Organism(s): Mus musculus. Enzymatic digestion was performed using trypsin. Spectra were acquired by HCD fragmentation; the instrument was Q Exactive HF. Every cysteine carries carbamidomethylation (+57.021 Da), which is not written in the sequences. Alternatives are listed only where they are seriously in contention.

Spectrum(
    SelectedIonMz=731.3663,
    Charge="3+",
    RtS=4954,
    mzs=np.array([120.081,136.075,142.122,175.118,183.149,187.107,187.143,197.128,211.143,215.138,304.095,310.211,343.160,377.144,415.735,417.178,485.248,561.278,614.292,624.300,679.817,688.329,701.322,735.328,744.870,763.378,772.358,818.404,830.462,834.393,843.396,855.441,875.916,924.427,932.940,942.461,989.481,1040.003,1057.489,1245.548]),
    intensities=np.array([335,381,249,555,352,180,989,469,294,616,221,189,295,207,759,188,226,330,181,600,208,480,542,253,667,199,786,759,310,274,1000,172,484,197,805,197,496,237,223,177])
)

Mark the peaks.
175.118	y1 +R
561.278	y5
830.462	y7 +IR
415.735	y7++
624.300	y11++
688.329	y12++ +Q
744.870	y13++ +L
818.404	y14++ +F
875.916	y15++ +D
932.940	y16++ +N
989.481	y17++ +L
1040.003	y18++ +T
215.138	b2 +IT
679.817	y12-NH3++
924.427	y16-NH3++
197.128	b2-H2O
310.211	b3-H2O
187.143	a2
343.160	LND internal
377.144	NDF internal
120.081	imm F

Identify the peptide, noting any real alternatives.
{"ITLNDFLQGMNDIRPSAMR": 0.99}

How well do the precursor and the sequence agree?
A theoretical m/z of 731.3699 puts the error at -4.9 ppm.

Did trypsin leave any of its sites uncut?
There are none.

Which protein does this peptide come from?
ATPase family gene 2 protein homolog A (Afg2a, Q3UMC0), residues 597 to 615.

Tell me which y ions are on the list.
y1, y5, y7, y11, y12, y13, y14, y15, y16, y17 and y18.